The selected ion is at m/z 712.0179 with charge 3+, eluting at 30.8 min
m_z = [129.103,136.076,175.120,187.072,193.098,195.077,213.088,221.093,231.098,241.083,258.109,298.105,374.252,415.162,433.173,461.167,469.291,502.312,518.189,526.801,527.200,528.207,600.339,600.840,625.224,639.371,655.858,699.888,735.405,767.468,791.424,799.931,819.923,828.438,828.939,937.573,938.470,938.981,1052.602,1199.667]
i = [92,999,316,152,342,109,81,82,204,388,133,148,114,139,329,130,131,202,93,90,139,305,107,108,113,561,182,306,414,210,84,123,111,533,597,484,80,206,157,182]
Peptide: EEGYGEAAQFDGLKHQAKR
Match confidence: secure
Also possible: none close
Modifications: none | Intensity explained: 82% | Backbone bonds with an ion: 12 of 18 | Source protein: Protein-arginine deiminase type-1 (PADI1, Q9ULC6) | Protein positions: 507-525 | Observed mass: 2133.032 Da | Residues whose order the peaks leave open: E1-Y4, A8-Q9, G12-L13, A17-K18
Fragment annotation:
immonium Y 136.08
y1+ 175.12
int(EG) 187.07
int(GY-CO) 193.10
int(GY) 221.09
a2+ 231.10
b2-H2O+ 241.08
int(GEA) 258.11
b3-H2O+ 298.11
y3+ 374.25
b4-H2O+ 461.17
y8++ 469.29
y4+ 502.31
b5-H2O+ 518.19
y9++ 526.80
y10++ 600.34
y10++ M+1 600.84
y5+ 639.37
y11-NH3++ 655.86
y12++ 699.89
y13++ 735.41
y6+ 767.47
y14++ 799.93
y15-NH3++ 819.92
y15++ 828.44
y15++ M+1 828.94
y8+ 937.57
y9+ 1052.60
y10+ 1199.67

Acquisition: Sample origin: Homo sapiens. The peptides come from proteins digested with trypsin. The technique used to fragment the peptides was HCD.